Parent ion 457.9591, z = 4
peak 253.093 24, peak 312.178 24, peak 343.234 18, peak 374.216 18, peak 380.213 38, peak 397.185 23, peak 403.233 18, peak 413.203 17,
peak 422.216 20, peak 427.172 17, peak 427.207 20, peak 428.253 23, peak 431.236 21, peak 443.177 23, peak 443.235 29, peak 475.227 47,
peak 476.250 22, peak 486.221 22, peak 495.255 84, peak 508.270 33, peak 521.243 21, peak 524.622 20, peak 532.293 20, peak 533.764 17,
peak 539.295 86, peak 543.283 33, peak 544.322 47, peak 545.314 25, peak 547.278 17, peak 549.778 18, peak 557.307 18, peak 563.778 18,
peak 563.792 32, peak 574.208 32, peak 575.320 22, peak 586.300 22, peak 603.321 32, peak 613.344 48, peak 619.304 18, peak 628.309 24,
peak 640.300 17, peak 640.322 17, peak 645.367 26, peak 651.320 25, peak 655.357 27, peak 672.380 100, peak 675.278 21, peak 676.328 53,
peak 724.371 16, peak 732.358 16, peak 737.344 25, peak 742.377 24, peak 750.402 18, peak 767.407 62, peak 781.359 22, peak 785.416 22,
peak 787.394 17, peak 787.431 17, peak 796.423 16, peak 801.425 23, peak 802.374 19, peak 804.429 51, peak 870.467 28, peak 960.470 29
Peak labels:
380.213	y6 2+
443.177	b4
443.235	y3-NH3
495.255	y8 2+
563.778	y9 2+
574.208	b5
613.344	y5-NH3
619.304	y10-H2O 2+
628.309	y10 2+
737.344	y12 2+
742.377	y6-NH3
Sequences that fit:
1. HMSSMEHTEEGLRER 90%
Modifications: none
Backbone bonds with an ion: 6 of 14
Protein's organism: Homo sapiens
Precursor neutral mass: 1827.807 Da
Order not fixed by the main ion series: H1-S3, T8-E9, E10-R15

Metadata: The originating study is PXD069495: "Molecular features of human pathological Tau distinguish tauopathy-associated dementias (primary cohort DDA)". The analysed material came from Homo sapiens. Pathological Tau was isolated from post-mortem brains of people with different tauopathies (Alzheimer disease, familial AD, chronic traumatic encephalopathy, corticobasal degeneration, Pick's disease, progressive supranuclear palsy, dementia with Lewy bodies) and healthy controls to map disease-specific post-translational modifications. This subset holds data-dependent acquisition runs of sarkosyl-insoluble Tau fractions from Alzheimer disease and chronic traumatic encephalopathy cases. Sample details: material: cerebral cortex; clinical group: chronic traumatic encephalopathy; extract: sarkosyl-insoluble fraction. The digest was prepared with trypsin. Acquired on timsTOF Pro.